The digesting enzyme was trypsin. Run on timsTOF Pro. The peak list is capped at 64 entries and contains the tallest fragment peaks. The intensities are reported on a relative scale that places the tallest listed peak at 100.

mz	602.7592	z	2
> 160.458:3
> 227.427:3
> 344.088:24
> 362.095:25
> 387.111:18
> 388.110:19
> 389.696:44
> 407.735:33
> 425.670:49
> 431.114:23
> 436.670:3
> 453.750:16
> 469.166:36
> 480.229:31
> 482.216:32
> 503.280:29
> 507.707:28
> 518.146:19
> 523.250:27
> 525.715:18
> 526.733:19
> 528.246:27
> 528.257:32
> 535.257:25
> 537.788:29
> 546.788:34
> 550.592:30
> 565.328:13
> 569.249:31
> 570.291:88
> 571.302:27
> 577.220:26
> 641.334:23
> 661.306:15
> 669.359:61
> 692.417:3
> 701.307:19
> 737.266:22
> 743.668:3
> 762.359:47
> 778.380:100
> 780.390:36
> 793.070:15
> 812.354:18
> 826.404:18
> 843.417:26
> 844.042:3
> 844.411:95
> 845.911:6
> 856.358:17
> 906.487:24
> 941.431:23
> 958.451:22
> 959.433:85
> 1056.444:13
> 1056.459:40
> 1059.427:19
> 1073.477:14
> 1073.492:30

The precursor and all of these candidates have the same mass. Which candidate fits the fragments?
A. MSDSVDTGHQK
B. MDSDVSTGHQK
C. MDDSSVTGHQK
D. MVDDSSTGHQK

Answer: C
The b and y ion matches total 2 for A, 3 for B, 6 for C and 2 for D.

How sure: 98%
Marked peaks:
344.088: b3-18
362.095: b3
431.114: b4-18
518.146: b5-18
528.246: y10-18^2
570.291: y5
669.359: y6
826.404: y8-17
843.417: y8
941.431: y9-17
958.451: y9
1056.459: y10-17
1073.492: y10